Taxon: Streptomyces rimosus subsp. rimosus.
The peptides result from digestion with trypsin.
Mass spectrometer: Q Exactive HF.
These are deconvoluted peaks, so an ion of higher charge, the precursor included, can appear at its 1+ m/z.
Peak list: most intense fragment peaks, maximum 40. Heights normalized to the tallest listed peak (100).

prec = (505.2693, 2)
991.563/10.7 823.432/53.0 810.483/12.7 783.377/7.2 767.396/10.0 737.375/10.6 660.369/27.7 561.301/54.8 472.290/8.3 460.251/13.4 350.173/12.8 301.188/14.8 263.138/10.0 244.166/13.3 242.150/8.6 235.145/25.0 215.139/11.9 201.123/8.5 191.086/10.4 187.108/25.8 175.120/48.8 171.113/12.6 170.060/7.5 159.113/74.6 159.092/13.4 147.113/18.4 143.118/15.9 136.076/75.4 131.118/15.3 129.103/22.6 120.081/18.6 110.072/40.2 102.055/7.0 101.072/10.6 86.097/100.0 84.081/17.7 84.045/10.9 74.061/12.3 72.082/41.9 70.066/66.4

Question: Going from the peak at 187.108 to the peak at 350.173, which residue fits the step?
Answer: A difference of 163.065 is observed; it matches tyrosine (Y), residue mass 163.063.

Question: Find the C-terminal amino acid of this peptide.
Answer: Arginine (R).

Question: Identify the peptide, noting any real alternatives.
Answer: SVYVTGIDR
Probability: 0.99

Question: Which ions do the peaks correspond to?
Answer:
y1: 175.12
y4: 460.25
y5: 561.30
y6: 660.37
y7: 823.43
b2: 187.11
b3: 350.17
a2: 159.11
int GI-CO: 143.12
int GI: 171.11
int VT: 201.12
int VY-CO: 235.15
int VY: 263.14
immonium V: 72.08
immonium T: 74.06
immonium L/I: 86.10
immonium Y: 136.08